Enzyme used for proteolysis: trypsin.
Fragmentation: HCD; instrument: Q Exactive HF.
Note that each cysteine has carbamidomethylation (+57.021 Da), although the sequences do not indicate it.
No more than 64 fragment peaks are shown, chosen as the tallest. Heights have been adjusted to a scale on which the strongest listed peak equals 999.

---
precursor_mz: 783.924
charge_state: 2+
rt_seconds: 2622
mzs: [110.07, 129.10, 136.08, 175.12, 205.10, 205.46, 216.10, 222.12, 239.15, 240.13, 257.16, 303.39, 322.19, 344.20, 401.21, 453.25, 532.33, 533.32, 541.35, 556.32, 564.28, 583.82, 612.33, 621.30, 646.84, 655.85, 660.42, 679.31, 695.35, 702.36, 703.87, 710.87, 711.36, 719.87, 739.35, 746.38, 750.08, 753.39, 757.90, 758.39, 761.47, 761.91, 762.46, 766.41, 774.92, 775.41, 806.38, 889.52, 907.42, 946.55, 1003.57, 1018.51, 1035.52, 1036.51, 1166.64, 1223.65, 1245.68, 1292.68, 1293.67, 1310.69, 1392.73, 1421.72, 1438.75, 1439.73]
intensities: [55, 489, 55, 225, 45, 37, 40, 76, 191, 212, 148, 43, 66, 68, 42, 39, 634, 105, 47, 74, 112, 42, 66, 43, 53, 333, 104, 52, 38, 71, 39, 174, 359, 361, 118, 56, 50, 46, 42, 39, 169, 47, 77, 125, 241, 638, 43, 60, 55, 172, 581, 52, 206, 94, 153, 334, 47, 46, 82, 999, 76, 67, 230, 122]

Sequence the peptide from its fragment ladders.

From precursor m/z 783.924 and charge 2+, the neutral mass comes to 1565.833 Da.

For the y series, read from the C-terminus and start from water plus a proton (19.018):
y1 175.12: +156.10 = R
y2 322.19: +147.07 = F
y4 532.33: +210.14 = a gap that may be L/I + P (this step gives no order)
y5 660.42: +128.09 = K
y6 761.47: +101.05 = T
y7 889.52: +128.05 = Q
y8 946.55: +57.03 = G
y9 1003.57: +57.02 = G
y10 1166.64: +163.07 = Y
y11 1223.65: +57.01 = G
y12 1310.69: +87.04 = S
y13 1438.75: +128.06 = Q
Step from the last y ion to MH+: 128.09 = K

b series, N-terminal residue first, counted from a proton (1.007):
b2 257.16: +256.15 = a gap that may be K + Q (this step gives no order)
b3 344.20: +87.04 = S
b4 401.21: +57.01 = G
b5 564.28: +163.07 = Y
b6 621.30: +57.02 = G
b8 806.38: +185.08 = a gap that may be A + N, or G + Q (this step gives no order)
b9 907.42: +101.04 = T
b10 1035.52: +128.10 = K
b ion 1245.68: +210.16 = a gap of unknown composition
b ion 1392.73: +147.05 = F
Interval from the last b ion to the full peptide (MH+ less H2O): 156.10 = R

Sequence with mass gaps: KQSGYGGQTK[210.16 Da]FR.

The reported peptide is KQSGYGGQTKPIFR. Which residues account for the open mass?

PI weighs 210.137, for the gap of 210.16.
Whole peptide: calculated 1565.831 Da, measured 1565.833.

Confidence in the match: almost certain, 99%
Peak assignments: immonium Y (136.08) | y1 (175.12) | internal QS (216.10) | b2-H2O (239.15) | b2-NH3 (240.13) | b2 (257.16) | y2 (322.19) | b3 (344.20) | b4 (401.21) | y4 (532.33) | b5 (564.28) | y10²⁺ (583.82) | y11²⁺ (612.33) | b6 (621.30) | y12-H2O²⁺ (646.84) | y12²⁺ (655.85) | y5 (660.42) | y13-H2O²⁺ (710.87) | y13-NH3²⁺ (711.36) | y13²⁺ (719.87) | y6 (761.47) | prec-H2O²⁺ (774.92) | prec-NH3²⁺ (775.41) | b8 (806.38) | y7 (889.52) | b9 (907.42) | y8 (946.55) | y9 (1003.57) | b10-NH3 (1018.51) | b10 (1035.52) | y10 (1166.64) | y11 (1223.65) | b12 (1245.68) | y12-H2O (1292.68) | y12-NH3 (1293.67) | y12 (1310.69) | b13 (1392.73) | y13-NH3 (1421.72) | y13 (1438.75)